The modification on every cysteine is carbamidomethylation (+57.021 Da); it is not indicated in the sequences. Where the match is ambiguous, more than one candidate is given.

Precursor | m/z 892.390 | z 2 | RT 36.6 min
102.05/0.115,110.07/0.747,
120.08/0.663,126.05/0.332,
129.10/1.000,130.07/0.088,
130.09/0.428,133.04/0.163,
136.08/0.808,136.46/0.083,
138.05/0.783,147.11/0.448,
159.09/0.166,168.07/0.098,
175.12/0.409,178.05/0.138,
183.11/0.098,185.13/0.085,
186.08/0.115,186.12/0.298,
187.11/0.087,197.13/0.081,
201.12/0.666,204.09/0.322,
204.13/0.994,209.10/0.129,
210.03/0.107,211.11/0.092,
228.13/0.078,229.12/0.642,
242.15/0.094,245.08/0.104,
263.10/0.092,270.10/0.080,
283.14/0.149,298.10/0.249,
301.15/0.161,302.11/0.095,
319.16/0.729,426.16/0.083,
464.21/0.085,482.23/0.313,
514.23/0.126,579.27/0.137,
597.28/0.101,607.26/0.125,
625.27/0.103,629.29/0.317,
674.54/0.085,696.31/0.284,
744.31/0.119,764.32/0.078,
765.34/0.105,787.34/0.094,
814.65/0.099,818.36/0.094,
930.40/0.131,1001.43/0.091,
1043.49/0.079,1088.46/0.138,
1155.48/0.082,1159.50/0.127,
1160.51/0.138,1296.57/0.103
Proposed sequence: EVVCHASAWDFYN(deam)GK (confident, 99%)
Protein: Angiotensin-converting enzyme (ACE, P12821)
Protein positions: 954-968
Neutral mass: 1782.765 Da
Fragment assignments: 147.11 y1; 204.13 y2; 319.16 y3; 482.23 y4; 629.29 y5; 744.31 y6; 930.40 y7; 1001.43 y8; 1088.46 y9; 1159.50 y10; 1296.57 y11; 229.12 b2; 625.27 b5; 696.31 b6; 1155.48 b10; 129.10 y1-H2O; 130.09 y1-NH3; 186.12 y2-H2O; 187.11 y2-NH3; 301.15 y3-H2O; 464.21 y4-H2O; 211.11 b2-H2O; 607.26 b5-H2O; 765.34 b7-H2O; 102.05 a1; 201.12 a2; 597.28 a5; 209.10 internal-HA; 263.10 internal-DF; 270.10 internal-CH-CO; 298.10 internal-CH; 302.11 internal-WD; 426.16 internal-DFY; 110.07 imm(H); 120.08 imm(F); 133.04 imm(C(cam)); 136.08 imm(Y); 159.09 imm(W); 1160.51 y10 isotope

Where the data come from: Sample species: Homo sapiens. Conditions of this sample: material: ejaculated spermatozoa. Peptides were produced with trypsin as the protease. The method of fragmentation was HCD.